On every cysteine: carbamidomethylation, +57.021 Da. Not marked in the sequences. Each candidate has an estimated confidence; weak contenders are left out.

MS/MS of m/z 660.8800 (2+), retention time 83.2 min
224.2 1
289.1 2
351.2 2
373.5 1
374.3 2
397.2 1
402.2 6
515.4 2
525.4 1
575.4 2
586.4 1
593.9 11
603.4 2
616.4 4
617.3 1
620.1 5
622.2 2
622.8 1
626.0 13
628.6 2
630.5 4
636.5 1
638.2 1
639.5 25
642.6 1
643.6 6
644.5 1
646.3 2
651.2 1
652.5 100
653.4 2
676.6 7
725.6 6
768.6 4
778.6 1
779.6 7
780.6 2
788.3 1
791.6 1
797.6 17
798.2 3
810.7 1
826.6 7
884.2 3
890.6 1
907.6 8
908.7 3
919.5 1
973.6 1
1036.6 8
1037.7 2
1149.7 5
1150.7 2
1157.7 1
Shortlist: {"[Carbamyl]-KIEQYTIALAK": "probable, 85%", "K[Carbamyl]IEQYTIALAK": "unlikely, 5%"}
Mods: carbamylation on the N-terminus; Calculated mass: 1319.7449 Da; Bonds covered: 6 of 10; Neutral mass: 1319.745 Da; Order not shown by the fragments: T6-I7, A8-K11
Ion assignments for the leading candidate:
y4: 402.2
y6: 616.4
y6 isotope: 617.3
y7: 779.6
y7 isotope: 780.6
y8: 907.6
y8 isotope: 908.7
b7: 919.5
y9: 1036.6
y9 isotope: 1037.7
y10: 1149.7
y10 isotope: 1150.7

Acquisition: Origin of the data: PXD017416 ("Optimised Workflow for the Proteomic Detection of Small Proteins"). The specimen is from Bacillus subtilis subsp. subtilis str. 168. Protein cleavage by trypsin. Tandem mass spectra were obtained by CID. The fragment scans are low resolution (about ±0.5 m/z).